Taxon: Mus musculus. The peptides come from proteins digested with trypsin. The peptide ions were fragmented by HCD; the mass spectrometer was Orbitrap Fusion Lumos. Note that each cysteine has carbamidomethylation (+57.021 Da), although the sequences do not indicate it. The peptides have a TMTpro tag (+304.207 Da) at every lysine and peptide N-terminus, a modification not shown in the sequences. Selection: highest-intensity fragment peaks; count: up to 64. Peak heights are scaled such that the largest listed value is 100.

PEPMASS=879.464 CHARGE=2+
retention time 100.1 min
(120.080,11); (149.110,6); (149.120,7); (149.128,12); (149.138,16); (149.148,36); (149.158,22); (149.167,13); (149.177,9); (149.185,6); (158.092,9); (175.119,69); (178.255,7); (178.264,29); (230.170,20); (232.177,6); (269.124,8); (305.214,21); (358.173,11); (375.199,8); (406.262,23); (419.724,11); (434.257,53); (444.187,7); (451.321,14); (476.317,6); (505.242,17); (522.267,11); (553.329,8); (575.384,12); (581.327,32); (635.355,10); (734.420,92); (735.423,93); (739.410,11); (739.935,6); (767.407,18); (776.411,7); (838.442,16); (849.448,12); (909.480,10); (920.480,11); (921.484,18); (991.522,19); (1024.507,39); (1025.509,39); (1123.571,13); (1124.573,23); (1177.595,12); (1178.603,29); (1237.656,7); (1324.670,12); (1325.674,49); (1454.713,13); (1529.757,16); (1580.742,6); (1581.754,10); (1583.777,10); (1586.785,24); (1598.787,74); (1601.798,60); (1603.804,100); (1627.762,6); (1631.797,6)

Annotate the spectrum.
175.119 y1
375.199 y3
522.267 y4
635.355 y5
734.420 y6
849.448 y7
920.480 y8
991.522 y9
1177.595 y10
1324.670 y11
434.257 b1
581.327 b2
767.407 b3
838.442 b4
909.480 b5
1024.507 b6
1123.571 b7
158.092 y1-17
358.173 y3-17
505.242 y4-17
406.262 a1
553.329 a2
739.410 a3
444.187 internal WAAD
120.080 immonium F
305.214 whole tag
1025.509 b6 13C

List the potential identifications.
#1 EFWAADVIFAER (prob. 99%)